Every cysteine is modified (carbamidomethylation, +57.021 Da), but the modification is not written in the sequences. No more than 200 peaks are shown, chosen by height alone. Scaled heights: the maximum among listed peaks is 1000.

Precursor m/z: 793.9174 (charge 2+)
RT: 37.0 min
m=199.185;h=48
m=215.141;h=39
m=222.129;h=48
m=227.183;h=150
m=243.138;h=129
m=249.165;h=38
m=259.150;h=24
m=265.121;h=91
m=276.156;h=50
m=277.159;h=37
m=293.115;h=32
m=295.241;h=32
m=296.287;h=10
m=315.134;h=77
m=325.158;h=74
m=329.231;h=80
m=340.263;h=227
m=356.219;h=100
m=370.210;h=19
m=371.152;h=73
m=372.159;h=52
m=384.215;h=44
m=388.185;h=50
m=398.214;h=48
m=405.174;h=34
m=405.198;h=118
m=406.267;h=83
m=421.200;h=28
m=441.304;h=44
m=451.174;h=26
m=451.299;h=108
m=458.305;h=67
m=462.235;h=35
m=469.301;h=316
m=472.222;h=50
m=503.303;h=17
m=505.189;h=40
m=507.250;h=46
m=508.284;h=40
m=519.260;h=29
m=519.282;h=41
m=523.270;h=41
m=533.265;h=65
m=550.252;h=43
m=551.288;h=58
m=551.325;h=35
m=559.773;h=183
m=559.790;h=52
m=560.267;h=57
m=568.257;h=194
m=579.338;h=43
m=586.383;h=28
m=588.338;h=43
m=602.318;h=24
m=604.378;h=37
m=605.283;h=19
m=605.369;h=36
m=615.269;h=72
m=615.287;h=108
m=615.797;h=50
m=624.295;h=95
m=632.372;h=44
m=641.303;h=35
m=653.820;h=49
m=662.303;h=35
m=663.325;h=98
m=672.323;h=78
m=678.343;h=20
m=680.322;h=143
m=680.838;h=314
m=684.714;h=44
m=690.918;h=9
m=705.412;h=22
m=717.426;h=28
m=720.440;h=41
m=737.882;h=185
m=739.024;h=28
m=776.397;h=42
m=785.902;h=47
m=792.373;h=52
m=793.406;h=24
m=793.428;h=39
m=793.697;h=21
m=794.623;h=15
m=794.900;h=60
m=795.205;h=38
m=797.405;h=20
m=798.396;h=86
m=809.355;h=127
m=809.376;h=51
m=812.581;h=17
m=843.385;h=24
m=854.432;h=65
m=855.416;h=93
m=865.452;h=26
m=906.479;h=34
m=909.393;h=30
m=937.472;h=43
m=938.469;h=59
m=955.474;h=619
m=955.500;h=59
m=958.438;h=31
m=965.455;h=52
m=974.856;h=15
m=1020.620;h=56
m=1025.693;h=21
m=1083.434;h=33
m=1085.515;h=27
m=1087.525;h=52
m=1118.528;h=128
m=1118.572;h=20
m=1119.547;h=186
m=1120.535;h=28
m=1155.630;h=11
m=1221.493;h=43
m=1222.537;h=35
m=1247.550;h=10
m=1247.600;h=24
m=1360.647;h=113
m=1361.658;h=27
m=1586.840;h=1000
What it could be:
1. LLLEYTGTKYEEK: 0.99
Modified residues: none | Calculated monoisotopic mass: 1585.8239 Da | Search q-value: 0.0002 | Precursor neutral mass: 1585.820 Da | Stretches of unproven order: T8-K9, E12-K13
Identified fragments:
- 1586.840: prec
- 955.474: y8
- 469.301: b4
- 680.838: y11^2
- 340.263: b3
- 568.257: y4
- 559.773: y9^2
- 1118.528: y9
- 405.198: y3
- 1360.647: y11
- 615.287: y10-18^2
- 451.299: b4-18
- 356.219: int(LLE)
- 624.295: y10^2
- 672.323: y11-17^2
- 854.432: y7
- 276.156: y2
- 199.185: a2
- 632.372: b5
- 550.252: y4-18
- 937.472: y8-18
- 519.282: int(LLEY)
- 1361.658: y11 isotope
- 1247.600: y10
- 678.343: y5-18
- 797.405: y6

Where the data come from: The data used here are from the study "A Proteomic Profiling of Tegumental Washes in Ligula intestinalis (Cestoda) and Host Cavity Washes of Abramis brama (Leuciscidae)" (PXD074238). Recorded for this sample: extract: PBS wash with protease inhibitors. Digestion protease: trypsin. MS used: timsTOF Pro.